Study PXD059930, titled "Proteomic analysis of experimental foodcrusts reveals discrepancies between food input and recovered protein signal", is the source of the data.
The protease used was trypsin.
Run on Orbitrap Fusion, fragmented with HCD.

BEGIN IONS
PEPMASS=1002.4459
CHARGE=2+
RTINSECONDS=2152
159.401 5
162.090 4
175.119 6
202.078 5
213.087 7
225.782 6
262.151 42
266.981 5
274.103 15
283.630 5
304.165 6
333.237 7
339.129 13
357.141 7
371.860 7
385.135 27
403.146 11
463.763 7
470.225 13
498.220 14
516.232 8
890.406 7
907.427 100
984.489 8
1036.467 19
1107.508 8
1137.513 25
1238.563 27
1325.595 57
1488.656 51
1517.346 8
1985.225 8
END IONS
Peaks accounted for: 175.119 y1 +R; 262.151 y2 +S; 907.427 y8; 1036.467 y9 +E; 1137.513 y10 +T; 1238.563 y11 +T; 1325.595 y12 +S; 1488.656 y13 +Y; 403.146 b4; 516.232 b5 +I; 890.406 y8-NH3; 213.087 b2-H2O; 385.135 b4-H2O; 498.220 b5-H2O; 274.103 internal-TGD
Candidate sequences:
1. ETGDIYSTTEPQSAFDSR, confident, 99%
PTMs: none
Calculated mass: 2002.8756 Da
Explained intensity: 77%
Backbone bonds with an ion: 9 of 17
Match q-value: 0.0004
Taxon: Beta vulgaris
Measured neutral mass: 2002.877 Da